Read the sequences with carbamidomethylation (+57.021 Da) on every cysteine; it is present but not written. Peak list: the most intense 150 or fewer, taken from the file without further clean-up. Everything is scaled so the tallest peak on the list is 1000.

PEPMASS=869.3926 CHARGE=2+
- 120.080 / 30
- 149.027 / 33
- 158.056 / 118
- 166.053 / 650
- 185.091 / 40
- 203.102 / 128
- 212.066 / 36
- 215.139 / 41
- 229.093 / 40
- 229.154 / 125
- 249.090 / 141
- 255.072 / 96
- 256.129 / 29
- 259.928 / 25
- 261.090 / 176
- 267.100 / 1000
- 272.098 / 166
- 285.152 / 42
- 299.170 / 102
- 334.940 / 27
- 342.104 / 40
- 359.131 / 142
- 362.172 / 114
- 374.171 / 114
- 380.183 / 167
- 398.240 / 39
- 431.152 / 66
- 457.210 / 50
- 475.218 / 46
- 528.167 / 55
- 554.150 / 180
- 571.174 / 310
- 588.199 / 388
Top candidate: [Carbamyl]-NNSNDIVNAIMELTM[Oxidation]
Estimated confidence: probable
Modified residues: carbamylation on the N-terminus and oxidation on M15; Chemical formula: C69H116N20O28S2; Monoisotopic mass: 1736.7709 Da; Mass error: -0.2 ppm; Cleavages seen: 7 of 14; From protein: Nascent polypeptide-associated complex subunit alpha (NACA, Q13765); Residues: 201-215; Residues the ladder does not order: N4-D5, I6-E12
What each peak is: 166.053 y1, 267.100 y2, 380.183 y3, 158.056 b1, 272.098 b2, 359.131 b3, 588.199 b5, 203.102 y2-CH4SO, 249.090 y2-H2O, 362.172 y3-H2O, 255.072 b2-NH3, 342.104 b3-NH3, 571.174 b5-NH3, 215.139 int LT, 261.090 int ME, 285.152 int VNA, 299.170 int NAI, 374.171 int IME, 398.240 int IVNA, 431.152 int NSND, 475.218 int MELT

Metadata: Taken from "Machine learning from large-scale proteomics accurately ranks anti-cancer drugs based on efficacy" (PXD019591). Derived from Homo sapiens. Sample details: material: cancer cell line. The proteins were cleaved with trypsin. MS used: Q Exactive Plus.